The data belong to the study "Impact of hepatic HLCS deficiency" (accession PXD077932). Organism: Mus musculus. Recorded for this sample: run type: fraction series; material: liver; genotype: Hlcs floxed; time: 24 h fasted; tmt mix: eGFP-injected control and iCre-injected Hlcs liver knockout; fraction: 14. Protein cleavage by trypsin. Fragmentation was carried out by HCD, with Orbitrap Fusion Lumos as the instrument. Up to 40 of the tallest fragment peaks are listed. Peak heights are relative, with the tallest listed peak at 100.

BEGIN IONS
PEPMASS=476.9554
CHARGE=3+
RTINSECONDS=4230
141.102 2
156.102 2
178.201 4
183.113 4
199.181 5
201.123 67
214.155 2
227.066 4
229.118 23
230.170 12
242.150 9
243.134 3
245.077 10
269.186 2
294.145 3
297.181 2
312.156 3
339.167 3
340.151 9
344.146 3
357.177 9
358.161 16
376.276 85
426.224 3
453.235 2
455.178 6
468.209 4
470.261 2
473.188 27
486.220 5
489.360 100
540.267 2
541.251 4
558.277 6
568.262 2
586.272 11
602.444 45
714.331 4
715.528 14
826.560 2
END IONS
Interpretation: DLEDLQILIK[+229.1629]
Reliability: confident
Chemical formula: C62[13C]4H114N13[15N]O20; Error: +0.4 ppm; Intensity explained: 91%; Bonds covered: 8 of 9; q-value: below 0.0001; Protein match: Aconitate hydratase, mitochondrial (Aco2, Q99KI0); Taxon: Mus musculus; Residues whose order the peaks leave open: D1-L2
Assignments: 376.276: y1 | 489.360: y2 | 602.444: y3 | 715.528: y4 | 229.118: b2 | 358.161: b3 | 473.188: b4 | 586.272: b5 | 714.331: b6 | 826.560: y5-NH3 | 340.151: b3-H2O | 455.178: b4-H2O | 568.262: b5-H2O | 201.123: a2 | 558.277: a5 | 214.155: internal-LQ-CO | 227.066: internal-ED-H2O | 242.150: internal-LQ | 243.134: internal-LE | 245.077: internal-ED | 357.177: internal-DLQ | 470.261: internal-DLQI | 486.220: internal-EDLQ | 230.170: cleaved tag